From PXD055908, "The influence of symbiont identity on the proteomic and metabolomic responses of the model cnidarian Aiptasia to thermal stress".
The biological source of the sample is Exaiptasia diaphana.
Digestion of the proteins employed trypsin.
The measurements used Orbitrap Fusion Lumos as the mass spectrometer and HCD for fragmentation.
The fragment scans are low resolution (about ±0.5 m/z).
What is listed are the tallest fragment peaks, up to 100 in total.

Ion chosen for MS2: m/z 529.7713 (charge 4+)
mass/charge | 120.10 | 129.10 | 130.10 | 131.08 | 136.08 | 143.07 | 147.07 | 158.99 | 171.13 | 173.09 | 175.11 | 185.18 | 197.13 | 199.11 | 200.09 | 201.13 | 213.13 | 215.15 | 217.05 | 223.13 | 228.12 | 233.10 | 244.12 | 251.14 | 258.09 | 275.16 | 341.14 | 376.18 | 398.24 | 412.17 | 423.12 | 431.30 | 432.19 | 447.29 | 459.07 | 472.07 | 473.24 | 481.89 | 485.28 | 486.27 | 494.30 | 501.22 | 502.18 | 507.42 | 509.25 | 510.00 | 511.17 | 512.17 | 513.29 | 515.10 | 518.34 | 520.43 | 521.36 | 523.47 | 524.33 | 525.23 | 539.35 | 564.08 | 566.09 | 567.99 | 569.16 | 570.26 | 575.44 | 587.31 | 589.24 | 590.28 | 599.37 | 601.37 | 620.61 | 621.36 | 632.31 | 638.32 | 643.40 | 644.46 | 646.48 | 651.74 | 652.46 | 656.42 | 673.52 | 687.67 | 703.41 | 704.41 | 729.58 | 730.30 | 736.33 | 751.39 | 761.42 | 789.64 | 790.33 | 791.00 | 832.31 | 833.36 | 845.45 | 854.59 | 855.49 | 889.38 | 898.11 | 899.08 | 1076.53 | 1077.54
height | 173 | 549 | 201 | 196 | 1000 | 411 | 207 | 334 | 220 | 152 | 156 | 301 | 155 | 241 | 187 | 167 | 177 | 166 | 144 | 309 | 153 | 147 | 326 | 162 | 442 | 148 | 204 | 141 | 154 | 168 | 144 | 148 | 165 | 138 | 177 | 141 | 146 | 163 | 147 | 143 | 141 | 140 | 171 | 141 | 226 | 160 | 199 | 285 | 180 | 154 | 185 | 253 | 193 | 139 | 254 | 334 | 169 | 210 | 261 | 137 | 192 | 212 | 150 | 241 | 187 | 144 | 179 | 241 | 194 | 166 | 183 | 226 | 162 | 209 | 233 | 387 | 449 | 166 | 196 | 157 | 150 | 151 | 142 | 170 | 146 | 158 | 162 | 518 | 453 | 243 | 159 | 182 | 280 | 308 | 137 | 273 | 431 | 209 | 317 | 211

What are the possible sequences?
YSASEGDDSKPVELILHGAK (99%)

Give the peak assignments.
y1-H2O (129.10) | imm. Y (136.08) | y1 (147.07) | a2 (223.13) | b2-H2O (233.10) | b2 (251.14) | y3 (275.16) | y4 (412.17) | y5 (525.23) | y6 (638.32) | y12++ (646.48) | y19+++ (651.74) | y7 (751.39) | y14++ (761.42) | y15++ (789.64) | y16++ (854.59) | y17++ (898.11) | y10 (1076.53) | y10 isotope (1077.54)